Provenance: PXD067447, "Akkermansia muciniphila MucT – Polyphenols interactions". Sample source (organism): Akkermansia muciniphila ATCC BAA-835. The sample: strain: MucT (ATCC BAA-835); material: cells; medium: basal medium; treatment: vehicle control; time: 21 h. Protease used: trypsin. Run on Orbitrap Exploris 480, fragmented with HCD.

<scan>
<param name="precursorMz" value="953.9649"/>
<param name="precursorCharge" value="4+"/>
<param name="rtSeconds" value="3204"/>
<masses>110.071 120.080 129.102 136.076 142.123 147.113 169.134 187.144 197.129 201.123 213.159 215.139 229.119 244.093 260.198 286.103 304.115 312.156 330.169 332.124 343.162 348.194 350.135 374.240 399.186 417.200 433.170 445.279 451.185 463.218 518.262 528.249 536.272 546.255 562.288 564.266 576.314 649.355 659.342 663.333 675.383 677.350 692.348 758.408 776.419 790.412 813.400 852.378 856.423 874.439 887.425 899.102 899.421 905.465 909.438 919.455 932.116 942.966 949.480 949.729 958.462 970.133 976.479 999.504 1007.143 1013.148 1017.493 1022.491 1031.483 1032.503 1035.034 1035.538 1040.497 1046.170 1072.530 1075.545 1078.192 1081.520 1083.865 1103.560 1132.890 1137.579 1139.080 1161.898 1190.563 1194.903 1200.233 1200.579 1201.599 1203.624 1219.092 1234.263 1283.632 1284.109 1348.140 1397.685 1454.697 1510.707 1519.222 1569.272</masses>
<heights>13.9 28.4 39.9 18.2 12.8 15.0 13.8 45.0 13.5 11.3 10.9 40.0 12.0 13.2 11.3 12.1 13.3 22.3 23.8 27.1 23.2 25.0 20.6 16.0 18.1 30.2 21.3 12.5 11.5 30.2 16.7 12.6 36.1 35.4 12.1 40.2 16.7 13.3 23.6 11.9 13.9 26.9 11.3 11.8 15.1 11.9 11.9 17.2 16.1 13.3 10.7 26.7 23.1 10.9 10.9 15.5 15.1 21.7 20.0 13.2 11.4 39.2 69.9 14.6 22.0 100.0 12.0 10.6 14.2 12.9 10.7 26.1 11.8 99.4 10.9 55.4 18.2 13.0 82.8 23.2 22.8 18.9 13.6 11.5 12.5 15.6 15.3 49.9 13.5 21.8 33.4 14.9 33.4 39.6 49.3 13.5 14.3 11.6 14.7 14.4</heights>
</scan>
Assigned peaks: {"147.11": "y1 +K", "260.20": "y2 +L", "374.24": "y3 +N", "445.28": "y4 +A", "576.31": "y5 +M", "675.38": "y6 +V", "790.41": "y7 +D", "919.46": "y8 +E", "976.48": "y9 +G", "1075.55": "y10 +V", "1203.62": "y11 +K", "874.44": "y16^2", "942.97": "y17^2 +H", "999.50": "y18^2 +I", "1035.03": "y19^2 +A", "1103.56": "y20^2 +H", "1139.08": "y21^2 +A", "1219.09": "y23^2 +GC", "1283.63": "y24^2 +E", "1348.14": "y25^2 +E", "899.10": "y25^3", "1397.69": "y26^2 +V", "932.12": "y26^3", "1454.70": "y27^2 +N", "970.13": "y27^3", "1519.22": "y28^2 +E", "1013.15": "y28^3", "1046.17": "y29^3 +V", "1083.87": "y30^3 +L", "1132.89": "y31^3 +F", "1161.90": "y32^3 +S", "1200.23": "y33^3 +D", "215.14": "b2 +LT", "330.17": "b3 +D", "417.20": "b4 +S", "564.27": "b5 +F", "677.35": "b6 +L", "776.42": "b7 +V", "905.47": "b8 +E", "1190.56": "b22^2", "129.10": "y1-H2O", "958.46": "y9-H2O", "1510.71": "y28-NH3^2", "197.13": "b2-H2O", "312.16": "b3-H2O", "399.19": "b4-H2O", "546.26": "b5-H2O", "659.34": "b6-H2O", "758.41": "b7-H2O", "899.42": "b17-H2O^2", "1081.52": "b20-H2O^2", "187.14": "a2", "536.27": "a5", "649.36": "a6", "201.12": "int VE-CO", "213.16": "int LV", "229.12": "int VE", "244.09": "int EN", "286.10": "int TDS-H2O", "304.12": "int TDS", "332.12": "int DSF-H2O", "343.16": "int VEN", "348.19": "int SFL", "350.14": "int DSF", "451.19": "int TDSF", "463.22": "int DSFL", "110.07": "imm(H)", "120.08": "imm(F)", "1035.54": "y19^2 13C"}
Hits:
#1 LTDSFLVENVEEGCAHAIHNAEVMKVGEDVMANLK [0.99]
PTMs: none | Chemical formula: C163H262N44O55S3 | Theoretical neutral mass: 3811.8219 Da | Order not shown by the fragments: L1-T2, G13-C14, N20-E22, V23-M24